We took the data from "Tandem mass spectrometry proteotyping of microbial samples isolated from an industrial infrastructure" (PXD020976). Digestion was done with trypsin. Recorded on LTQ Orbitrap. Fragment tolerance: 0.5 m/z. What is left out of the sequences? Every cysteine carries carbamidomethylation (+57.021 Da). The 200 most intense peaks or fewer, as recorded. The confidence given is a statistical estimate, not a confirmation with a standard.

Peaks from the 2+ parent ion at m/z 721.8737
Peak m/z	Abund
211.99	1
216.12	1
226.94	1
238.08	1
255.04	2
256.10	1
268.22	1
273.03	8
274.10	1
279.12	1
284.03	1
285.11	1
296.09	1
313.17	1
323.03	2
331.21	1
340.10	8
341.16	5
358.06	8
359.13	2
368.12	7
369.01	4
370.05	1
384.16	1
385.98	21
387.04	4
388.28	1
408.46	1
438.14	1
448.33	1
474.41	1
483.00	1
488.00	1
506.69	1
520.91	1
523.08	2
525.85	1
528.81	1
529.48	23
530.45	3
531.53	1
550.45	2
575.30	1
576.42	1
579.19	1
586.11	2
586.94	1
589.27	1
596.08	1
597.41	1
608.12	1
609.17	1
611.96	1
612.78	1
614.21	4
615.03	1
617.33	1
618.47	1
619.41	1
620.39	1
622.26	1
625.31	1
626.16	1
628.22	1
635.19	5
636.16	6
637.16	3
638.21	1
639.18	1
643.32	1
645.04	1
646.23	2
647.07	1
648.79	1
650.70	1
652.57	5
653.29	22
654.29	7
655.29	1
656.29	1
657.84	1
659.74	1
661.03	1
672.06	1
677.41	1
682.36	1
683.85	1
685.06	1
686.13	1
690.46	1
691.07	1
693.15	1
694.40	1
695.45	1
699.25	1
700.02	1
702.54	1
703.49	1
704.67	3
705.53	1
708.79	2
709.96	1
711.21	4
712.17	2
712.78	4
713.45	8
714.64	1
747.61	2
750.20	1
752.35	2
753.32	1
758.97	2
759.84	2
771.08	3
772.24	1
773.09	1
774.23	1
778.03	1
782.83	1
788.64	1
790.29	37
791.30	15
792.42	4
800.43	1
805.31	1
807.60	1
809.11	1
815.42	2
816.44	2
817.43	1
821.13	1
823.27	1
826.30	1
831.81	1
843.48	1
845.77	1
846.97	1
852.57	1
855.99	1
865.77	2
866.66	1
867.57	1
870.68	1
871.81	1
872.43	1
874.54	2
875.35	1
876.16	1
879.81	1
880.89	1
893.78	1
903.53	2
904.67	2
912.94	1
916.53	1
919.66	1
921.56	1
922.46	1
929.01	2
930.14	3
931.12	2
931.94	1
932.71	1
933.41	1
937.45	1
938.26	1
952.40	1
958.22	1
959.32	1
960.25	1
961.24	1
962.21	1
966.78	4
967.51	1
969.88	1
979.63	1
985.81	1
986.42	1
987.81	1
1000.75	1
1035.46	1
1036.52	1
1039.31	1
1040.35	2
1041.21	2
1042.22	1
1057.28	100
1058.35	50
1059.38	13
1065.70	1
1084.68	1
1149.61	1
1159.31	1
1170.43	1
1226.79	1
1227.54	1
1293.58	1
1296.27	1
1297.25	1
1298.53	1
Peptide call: TNGIPGLPGNNNFK (99%)
Mods: none
Error: +1.0 ppm
Backbone bonds with an ion: 5 of 13
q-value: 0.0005
Precursor neutral mass: 1441.733 Da
Peaks accounted for: 273.03 is b3, 358.06 is a4, 368.12 is b4-H2O, 385.98 is b4, 387.04 is b4 iso1, 523.08 is b6-NH3, 529.48 is y10²⁺, 614.21 is y12²⁺, 635.19 is b7-H2O, 636.16 is y5, 637.16 is y5 iso1, 653.29 is b7, 654.29 is b7 iso1, 712.78 is prec-H2O²⁺, 790.29 is y7, 791.30 is y7 iso1, 1040.35 is y10-NH3, 1041.21 is y10-NH3 iso1, 1057.28 is y10, 1058.35 is y10 iso1